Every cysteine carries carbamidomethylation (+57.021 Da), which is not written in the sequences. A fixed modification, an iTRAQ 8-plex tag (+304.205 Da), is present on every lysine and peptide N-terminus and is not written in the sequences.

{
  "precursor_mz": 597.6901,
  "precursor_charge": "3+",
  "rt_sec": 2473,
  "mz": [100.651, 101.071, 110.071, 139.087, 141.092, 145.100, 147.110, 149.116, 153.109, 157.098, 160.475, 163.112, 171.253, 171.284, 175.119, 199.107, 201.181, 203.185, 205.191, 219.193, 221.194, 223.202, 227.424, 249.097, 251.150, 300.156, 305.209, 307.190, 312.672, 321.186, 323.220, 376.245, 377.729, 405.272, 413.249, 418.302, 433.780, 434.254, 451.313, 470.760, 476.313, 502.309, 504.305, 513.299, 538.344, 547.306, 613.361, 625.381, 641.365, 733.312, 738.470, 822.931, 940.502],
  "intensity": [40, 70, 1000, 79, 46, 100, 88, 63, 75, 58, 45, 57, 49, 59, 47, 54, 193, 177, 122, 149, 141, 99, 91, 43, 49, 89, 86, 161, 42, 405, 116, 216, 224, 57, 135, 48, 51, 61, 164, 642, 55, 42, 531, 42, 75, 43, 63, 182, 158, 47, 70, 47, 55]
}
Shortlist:
* AQHLADILSSK (0.99)
Modifications: only the fixed ones
Monoisotopic mass: 1790.0512 Da
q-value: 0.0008
Neutral mass: 1790.048 Da
Order not fixed by the main ion series: none
Peak assignments:
* 101.071 = imm Q
* 110.071 = imm H
* 251.150 = internal HL
* 300.156 = internal LAD
* 305.209 = whole tag
* 312.672 = b3-17^2
* 321.186 = b3^2
* 376.245 = b1
* 377.729 = b4^2
* 413.249 = b5^2
* 451.313 = y1
* 470.760 = b6^2
* 476.313 = a2
* 504.305 = b2
* 538.344 = y2
* 613.361 = a3
* 625.381 = y3
* 641.365 = b3
* 738.470 = y4
* 940.502 = b6

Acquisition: Species of origin: Capra hircus. The sample: strain: Anhui white goat; material: ovary; itraq mix: prepubertal and pubertal ovaries. The proteins had been digested by trypsin. MS used: Q Exactive HF.